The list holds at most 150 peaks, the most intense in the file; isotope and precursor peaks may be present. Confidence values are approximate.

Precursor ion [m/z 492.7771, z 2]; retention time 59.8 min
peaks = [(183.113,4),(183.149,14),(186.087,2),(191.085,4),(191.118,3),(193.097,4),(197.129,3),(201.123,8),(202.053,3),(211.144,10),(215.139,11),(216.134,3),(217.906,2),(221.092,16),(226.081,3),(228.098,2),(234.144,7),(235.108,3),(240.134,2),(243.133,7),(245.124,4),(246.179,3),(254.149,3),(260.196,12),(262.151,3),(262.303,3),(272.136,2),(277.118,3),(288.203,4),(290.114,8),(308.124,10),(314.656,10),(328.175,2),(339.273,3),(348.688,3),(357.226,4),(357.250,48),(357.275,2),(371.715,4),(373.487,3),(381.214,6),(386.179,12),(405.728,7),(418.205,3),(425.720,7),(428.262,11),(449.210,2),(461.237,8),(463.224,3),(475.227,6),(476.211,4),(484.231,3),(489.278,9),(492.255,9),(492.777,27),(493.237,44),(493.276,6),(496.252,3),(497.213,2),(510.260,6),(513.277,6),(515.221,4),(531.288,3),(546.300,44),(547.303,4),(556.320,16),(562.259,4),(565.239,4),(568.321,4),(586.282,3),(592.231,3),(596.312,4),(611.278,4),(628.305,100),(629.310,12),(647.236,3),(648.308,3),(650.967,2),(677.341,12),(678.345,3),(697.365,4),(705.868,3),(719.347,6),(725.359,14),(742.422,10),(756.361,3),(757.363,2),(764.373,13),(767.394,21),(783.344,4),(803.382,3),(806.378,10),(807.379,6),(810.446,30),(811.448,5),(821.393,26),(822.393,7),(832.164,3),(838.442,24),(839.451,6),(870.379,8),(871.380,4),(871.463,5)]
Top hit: LENRDPLK (0.95)
PTMs: none | Molecular formula: C42H73N13O14 | Calculated monoisotopic mass: 983.5400 Da | Precursor mass error: -0.4 ppm | Matched intensity: 41% | Backbone bonds with an ion: 6 of 7 | Protein match: Peptide chain release factor 3 (prfC, Q8KE72) | Location: 398-405 | Precursor neutral mass: 983.540 Da | Order not shown by the fragments: N3-R4
Ions assigned:
mz,ion
215.139,a2+
243.133,b2+
260.196,y2+
314.656,b5++
357.250,y3+
371.715,y6++
386.179,internal NRD
492.777,p++
493.276,p++ isotope
496.252,b4-NH3+
513.277,b4+
515.221,internal ENRD
611.278,b5-NH3+
628.305,b5+
629.310,b5+ isotope
697.365,a6+
725.359,b6+
742.422,y6+
810.446,a7+
811.448,a7+ isotope
838.442,b7+
839.451,b7+ isotope
871.463,y7+

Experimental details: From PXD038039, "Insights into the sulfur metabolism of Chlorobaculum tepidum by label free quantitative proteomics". Species of origin: Chlorobaculum tepidum TLS. Sample details: material: whole cell lysate; time: 20 hours post incubation. Digestion was done with trypsin. Precursor fragmentation: HCD.